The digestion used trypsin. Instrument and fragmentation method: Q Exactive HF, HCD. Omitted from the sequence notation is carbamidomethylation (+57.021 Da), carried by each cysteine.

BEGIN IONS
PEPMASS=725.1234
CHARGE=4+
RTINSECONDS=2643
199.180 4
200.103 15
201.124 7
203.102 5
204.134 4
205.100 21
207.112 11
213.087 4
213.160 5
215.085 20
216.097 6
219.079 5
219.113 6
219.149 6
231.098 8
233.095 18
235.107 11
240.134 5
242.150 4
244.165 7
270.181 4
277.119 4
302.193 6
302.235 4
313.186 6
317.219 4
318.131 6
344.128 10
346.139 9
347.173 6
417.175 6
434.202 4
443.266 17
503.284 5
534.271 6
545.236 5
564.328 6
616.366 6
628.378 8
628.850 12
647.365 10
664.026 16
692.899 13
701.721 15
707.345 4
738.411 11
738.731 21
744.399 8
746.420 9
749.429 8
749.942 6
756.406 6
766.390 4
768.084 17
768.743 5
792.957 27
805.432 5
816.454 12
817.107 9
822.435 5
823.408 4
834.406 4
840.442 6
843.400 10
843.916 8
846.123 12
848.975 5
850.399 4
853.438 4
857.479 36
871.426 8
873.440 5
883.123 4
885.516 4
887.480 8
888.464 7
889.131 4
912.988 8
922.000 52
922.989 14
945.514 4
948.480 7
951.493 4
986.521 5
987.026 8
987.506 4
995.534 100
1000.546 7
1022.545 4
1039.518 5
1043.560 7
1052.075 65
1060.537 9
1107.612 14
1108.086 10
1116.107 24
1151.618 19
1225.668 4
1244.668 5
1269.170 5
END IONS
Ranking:
* MTESFAQLFEESLKT(fo)IETRPGSIVR (prob. 85%)
Explained intensity: 64%; Cleavages seen: 15 of 24; Measured neutral mass: 2896.464 Da
Annotation:
internal-AQ 200.103
internal-SL 201.124
internal-TE-CO 203.102
a2 205.100
internal-SF-CO 207.112
internal-TE-H2O 213.087
internal-IV 213.160
b2-H2O 215.085
internal-FA 219.113
internal-TE 231.098
b2 233.095
internal-SF 235.107
internal-QL 242.150
internal-FE 277.119
internal-AQL 313.186
internal-TES 318.131
b3-H2O 344.128
internal-FAQ 347.173
internal-SFAQ 434.202
y8 2+ 443.266
y10 2+ 564.328
y6 628.378
y11 2+ 628.850
y17 3+ 664.026
y12 2+ 692.899
y18 3+ 701.721
y19 3+ 744.399
y20 3+ 768.084
y14 2+ 792.957
y21 3+ 817.107
y22 3+ 846.123
y15 2+ 857.479
y23 3+ 889.131
y16-H2O 2+ 912.988
y16 2+ 922.000
y17-H2O 2+ 986.521
y17-NH3 2+ 987.026
y17 2+ 995.534
y18-NH3 2+ 1043.560
y18 2+ 1052.075
y19 2+ 1116.107
y20 2+ 1151.618